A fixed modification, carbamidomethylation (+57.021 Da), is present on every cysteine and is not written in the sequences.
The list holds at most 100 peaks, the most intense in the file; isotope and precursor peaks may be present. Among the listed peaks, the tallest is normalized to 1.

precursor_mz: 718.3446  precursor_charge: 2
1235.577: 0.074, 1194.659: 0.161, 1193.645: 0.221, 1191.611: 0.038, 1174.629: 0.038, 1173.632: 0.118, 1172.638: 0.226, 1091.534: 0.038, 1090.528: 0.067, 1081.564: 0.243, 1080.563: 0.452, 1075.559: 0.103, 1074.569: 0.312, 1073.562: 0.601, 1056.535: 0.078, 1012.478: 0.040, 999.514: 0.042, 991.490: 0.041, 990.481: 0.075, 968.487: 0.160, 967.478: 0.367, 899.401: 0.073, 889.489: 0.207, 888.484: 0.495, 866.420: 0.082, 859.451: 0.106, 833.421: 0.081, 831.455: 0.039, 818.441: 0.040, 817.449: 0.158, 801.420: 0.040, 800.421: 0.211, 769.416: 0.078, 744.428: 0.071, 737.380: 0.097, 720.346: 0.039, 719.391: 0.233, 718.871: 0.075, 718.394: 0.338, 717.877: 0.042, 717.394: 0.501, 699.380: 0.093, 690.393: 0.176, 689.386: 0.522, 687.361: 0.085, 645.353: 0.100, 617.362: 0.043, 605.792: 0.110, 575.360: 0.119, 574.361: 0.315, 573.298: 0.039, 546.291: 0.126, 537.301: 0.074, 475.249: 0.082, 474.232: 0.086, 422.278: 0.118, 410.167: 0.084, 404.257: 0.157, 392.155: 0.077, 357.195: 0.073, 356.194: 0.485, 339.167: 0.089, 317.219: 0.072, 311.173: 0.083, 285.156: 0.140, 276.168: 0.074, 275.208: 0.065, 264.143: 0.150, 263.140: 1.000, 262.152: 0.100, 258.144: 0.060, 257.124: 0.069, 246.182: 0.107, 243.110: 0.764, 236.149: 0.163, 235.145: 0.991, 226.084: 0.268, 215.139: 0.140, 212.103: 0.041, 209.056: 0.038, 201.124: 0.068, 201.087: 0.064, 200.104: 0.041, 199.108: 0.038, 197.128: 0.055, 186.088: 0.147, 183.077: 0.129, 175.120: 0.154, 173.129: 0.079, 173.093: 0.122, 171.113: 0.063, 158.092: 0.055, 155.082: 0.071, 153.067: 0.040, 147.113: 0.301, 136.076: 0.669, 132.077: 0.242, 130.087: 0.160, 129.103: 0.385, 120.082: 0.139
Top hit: EAGSTMDVVAAQT[Formyl]K
Confidence: toss-up, 40%
Matched peaks:
mz,ion
129.103,y1-H2O
130.087,y1-NH3
147.113,y1
173.093,a2
183.077,b2-H2O
201.087,b2
258.144,y2-H2O
475.249,y4
546.291,y5
645.353,y6
744.428,y7
859.451,y8
990.481,y9
991.490,y9 iso1
1235.577,y12

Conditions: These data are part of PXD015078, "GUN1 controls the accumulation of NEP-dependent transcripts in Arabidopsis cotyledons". Organism(s): Arabidopsis thaliana. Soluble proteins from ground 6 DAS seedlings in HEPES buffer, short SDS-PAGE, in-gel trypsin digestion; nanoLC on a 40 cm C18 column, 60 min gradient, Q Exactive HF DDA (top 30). The sample: strain: Col-0; genotype: wild type; material: seedlings (cotyledons); treatment: lincomycin; time: 6 days after sowing; extract: soluble protein fraction. Peptides were generated by digestion with trypsin.